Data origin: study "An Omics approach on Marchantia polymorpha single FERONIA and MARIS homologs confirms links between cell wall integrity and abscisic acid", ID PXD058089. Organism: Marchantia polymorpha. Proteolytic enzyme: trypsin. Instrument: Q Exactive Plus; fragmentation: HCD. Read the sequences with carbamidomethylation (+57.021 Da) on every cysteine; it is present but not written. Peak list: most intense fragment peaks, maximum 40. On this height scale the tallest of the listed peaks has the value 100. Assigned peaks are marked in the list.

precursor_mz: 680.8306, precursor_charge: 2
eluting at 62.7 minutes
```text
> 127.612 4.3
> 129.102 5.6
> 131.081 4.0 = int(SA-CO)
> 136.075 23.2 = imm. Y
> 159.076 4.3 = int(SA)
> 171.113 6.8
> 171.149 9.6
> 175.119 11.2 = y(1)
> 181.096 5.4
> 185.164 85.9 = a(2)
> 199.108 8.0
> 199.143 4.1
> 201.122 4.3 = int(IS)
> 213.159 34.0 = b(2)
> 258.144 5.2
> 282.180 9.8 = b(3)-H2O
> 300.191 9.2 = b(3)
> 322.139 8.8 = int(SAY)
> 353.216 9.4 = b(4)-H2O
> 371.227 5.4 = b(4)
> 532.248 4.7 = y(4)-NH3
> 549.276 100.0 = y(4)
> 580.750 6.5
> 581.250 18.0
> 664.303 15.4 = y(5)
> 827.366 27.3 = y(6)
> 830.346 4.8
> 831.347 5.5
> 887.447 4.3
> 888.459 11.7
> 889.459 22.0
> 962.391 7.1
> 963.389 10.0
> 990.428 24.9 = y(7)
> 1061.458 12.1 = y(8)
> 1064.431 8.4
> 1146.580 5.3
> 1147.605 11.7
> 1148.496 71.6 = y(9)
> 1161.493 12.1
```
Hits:
1. VISAYYDPYNR | 0.99
Modified residues: none
Chemical formula: C63H89N15O19
Monoisotopic mass: 1359.6459 Da
Precursor error: +0.5 ppm
Bond coverage: 7 of 10
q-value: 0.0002
Measured neutral mass: 1359.647 Da
Order not fixed by the main ion series: V1-I2, P8-N10